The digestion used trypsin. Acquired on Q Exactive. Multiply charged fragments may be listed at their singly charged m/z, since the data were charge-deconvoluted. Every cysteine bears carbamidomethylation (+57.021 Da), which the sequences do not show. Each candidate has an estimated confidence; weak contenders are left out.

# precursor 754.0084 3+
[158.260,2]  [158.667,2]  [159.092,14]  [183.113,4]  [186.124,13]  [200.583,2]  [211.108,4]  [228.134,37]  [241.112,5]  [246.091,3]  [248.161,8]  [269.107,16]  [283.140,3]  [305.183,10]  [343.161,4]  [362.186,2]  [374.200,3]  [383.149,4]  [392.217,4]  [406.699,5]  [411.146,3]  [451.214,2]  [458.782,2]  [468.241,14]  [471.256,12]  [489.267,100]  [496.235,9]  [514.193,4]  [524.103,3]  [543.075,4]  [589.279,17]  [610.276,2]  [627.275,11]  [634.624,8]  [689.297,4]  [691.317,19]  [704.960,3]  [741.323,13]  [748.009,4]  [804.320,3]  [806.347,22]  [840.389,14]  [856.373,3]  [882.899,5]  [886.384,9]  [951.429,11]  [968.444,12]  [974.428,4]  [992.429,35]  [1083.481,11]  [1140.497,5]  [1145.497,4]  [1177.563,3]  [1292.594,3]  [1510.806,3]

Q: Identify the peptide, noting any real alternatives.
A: LNMHMNVQN(+0.98)GKWDSDPSGTK (prob. 0.99)

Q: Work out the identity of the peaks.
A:
489.267  y5
228.134  b2
992.429  y9
806.347  y8
691.317  y7
589.279  y11++
269.107  MH internal
468.241  a4
840.389  b7
159.092  immonium W
741.323  b6
186.124  GK internal
968.444  b8
471.256  y5-H2O
1083.481  b9
951.429  y17++
627.275  b5
305.183  y3
496.235  b4
886.384  b15++
248.161  y2
634.624  y17+++
882.899  y16++
241.112  MH-CO internal
1140.497  b10
211.108  b2-NH3
514.193  NMHM internal
343.161  VQN(+0.98) internal
748.009  parent-H2O+++
392.217  y4
974.428  y9-H2O
383.149  NMH internal
246.091  NM internal
374.200  y4-H2O
1177.563  y11
1292.594  y12